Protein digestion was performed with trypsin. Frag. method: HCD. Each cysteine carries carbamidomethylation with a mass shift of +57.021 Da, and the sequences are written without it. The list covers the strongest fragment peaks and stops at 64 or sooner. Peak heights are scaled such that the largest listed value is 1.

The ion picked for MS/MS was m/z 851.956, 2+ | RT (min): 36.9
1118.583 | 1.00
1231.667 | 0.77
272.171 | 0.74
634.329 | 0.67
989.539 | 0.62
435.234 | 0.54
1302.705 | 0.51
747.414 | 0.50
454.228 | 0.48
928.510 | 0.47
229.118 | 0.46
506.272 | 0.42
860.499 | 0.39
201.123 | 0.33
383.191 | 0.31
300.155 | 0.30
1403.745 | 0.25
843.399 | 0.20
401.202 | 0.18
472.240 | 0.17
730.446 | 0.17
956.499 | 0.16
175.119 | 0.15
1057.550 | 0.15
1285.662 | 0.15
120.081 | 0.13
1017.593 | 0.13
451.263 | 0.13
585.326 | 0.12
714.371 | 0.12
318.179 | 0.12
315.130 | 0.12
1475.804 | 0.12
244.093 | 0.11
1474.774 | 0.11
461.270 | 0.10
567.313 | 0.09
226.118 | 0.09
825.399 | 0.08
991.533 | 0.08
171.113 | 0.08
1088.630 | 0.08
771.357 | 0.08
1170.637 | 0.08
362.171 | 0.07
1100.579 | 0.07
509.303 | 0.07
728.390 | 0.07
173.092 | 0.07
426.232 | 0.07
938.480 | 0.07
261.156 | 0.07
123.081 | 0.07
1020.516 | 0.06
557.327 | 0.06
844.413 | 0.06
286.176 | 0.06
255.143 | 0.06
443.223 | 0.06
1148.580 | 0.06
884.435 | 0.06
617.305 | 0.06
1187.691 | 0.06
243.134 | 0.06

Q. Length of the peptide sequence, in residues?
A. Its length is 15 residues.

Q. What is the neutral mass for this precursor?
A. With 1.00728 as the proton mass, (m/z − 1.00728) × 2 = 1701.897 Da.

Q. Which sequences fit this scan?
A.
- DLATALEQ(+0.98)LLQAYPR	0.99

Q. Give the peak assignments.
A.
* 175.119 = y1
* 272.171 = y2
* 435.234 = y3
* 506.272 = y4
* 634.329 = y5
* 747.414 = y6
* 860.499 = y7
* 989.539 = y8
* 1118.583 = y9
* 1231.667 = y10
* 1302.705 = y11
* 1403.745 = y12
* 229.118 = b2
* 300.155 = b3
* 401.202 = b4
* 472.240 = b5
* 585.326 = b6
* 714.371 = b7
* 956.499 = b9
* 255.143 = y2-NH3
* 617.305 = y5-NH3
* 1100.579 = y9-H2O
* 383.191 = b4-H2O
* 454.228 = b5-H2O
* 567.313 = b6-H2O
* 825.399 = b8-H2O
* 938.480 = b9-H2O
* 201.123 = a2
* 557.327 = a6
* 173.092 = internal AT
* 243.134 = internal LE
* 286.176 = internal LAT

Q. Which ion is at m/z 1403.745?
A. The peak at m/z 1403.745 is assigned to y12, which represents the last 12 residues (TALEQLLQAYPR), charge 1+.

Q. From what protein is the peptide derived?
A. BH3-interacting domain death agonist (BID, P55957), residues 126 to 140.

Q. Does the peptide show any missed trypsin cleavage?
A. Zero missed sites.

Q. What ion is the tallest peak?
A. m/z 1118.583: y9, the last 9 residues (EQLLQAYPR), charge 1+.